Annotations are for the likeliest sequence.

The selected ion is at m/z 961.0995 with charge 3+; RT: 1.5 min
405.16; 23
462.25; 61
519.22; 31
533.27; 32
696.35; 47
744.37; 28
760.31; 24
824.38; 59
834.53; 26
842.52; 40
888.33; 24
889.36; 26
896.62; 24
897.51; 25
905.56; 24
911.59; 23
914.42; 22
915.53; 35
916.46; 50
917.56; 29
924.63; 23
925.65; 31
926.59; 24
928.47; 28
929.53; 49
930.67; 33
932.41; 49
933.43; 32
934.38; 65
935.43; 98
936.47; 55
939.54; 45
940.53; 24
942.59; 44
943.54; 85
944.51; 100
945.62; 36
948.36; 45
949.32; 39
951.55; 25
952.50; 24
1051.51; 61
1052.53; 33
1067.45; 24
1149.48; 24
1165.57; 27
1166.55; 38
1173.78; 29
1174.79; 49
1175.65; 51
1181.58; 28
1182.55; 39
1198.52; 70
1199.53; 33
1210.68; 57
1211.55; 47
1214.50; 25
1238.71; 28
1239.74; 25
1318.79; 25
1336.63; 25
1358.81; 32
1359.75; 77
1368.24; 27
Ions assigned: 462.25 [y4+]; 533.27 [y5+ +A]; 696.35 [y6+ +Y]; 824.38 [y7+ +Q]; 1051.51 [y9+ +VQ]; 1198.52 [y10+ +F]; 1359.75 [y24++]; 405.16 [b3+ +YQI]; 519.22 [b4+ +N]; 744.37 [b6+ +PQ]; 932.41 [b8+ +GM]; 842.52 [b15++]; 1210.68 [b21++]; 1318.79 [b23++ +DT]; 1368.24 [b24++ +V]; 1181.58 [y10-NH3+]; 914.42 [b8-H2O+]; 933.43 [b8+ isotope]; 1052.53 [y9+ isotope]; 1199.53 [y10+ isotope]
Best hit: YQINPQGMDTSSM(ox)DVFVQQYADTVK (confidence 0.80); alternatively YQINPQGM(ox)DTSSMDVFVQQYADTVK (confidence 0.20)

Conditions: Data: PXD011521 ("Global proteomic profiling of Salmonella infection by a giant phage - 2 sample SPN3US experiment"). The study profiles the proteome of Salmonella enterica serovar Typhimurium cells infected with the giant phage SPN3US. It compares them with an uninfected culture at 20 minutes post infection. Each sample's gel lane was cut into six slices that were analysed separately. The protease used was trypsin. Spectra from LTQ Orbitrap Velos. Fragment tolerance: 0.5 m/z.